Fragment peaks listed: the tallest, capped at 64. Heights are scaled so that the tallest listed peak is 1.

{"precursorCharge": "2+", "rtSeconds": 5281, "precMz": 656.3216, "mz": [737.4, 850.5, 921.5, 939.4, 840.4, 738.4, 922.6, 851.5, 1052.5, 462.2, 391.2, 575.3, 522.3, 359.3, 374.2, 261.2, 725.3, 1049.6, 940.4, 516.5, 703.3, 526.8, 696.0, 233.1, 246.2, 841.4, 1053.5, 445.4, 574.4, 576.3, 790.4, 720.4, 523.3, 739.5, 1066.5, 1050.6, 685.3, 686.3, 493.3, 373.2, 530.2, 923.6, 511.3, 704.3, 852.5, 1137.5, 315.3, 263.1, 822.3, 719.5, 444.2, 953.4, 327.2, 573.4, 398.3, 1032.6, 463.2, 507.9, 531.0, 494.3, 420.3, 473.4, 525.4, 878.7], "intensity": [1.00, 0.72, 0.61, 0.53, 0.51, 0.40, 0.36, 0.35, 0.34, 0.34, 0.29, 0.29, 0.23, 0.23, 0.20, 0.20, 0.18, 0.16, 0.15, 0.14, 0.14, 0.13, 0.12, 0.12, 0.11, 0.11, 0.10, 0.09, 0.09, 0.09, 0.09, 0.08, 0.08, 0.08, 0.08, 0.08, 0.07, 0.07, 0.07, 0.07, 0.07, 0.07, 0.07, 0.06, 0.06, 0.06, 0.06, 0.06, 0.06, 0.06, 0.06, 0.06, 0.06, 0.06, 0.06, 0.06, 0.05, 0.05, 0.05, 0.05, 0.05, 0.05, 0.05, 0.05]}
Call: M[Oxidation]DQALQSYLAR
Conf.: very strong, 99%
Molecular formula: C55H90N16O19S | Explained intensity: 64% | Cleavages seen: 9 of 10 | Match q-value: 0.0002 | Observed mass: 1310.629 Da | Order not shown by the fragments: M1-D2
Fragment ions: 246.2 y2 | 263.1 b2 | 359.3 y3 | 373.2 b3-H2O | 374.2 b3-NH3 | 391.2 b3 | 444.2 b4-H2O | 462.2 b4 | 463.2 b4 13C | 516.5 y9-H2O++ | 522.3 y4 | 523.3 y4 13C | 525.4 y9++ | 575.3 b5 | 576.3 b5 13C | 685.3 b6-H2O | 703.3 b6 | 704.3 b6 13C | 719.5 y6-H2O | 720.4 y6-NH3 | 737.4 y6 | 738.4 y6 13C | 790.4 b7 | 850.5 y7 | 851.5 y7 13C | 921.5 y8 | 922.6 y8 13C | 953.4 b8 | 1032.6 y9-NH3 | 1049.6 y9 | 1050.6 y9 13C | 1066.5 b9 | 1137.5 b10

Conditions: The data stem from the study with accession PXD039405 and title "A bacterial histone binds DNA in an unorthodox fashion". Sample details: organism: Bdellovibrio bacteriovorus; material: cells; extract: sucrose gradient top fraction (soluble cytosolic proteins); method: LTQ Orbitrap Velos, CID, 120 min stepped gradient. The digestion used trypsin. Fragmentation was carried out by CID. The fragment scans are low resolution (about ±0.5 m/z).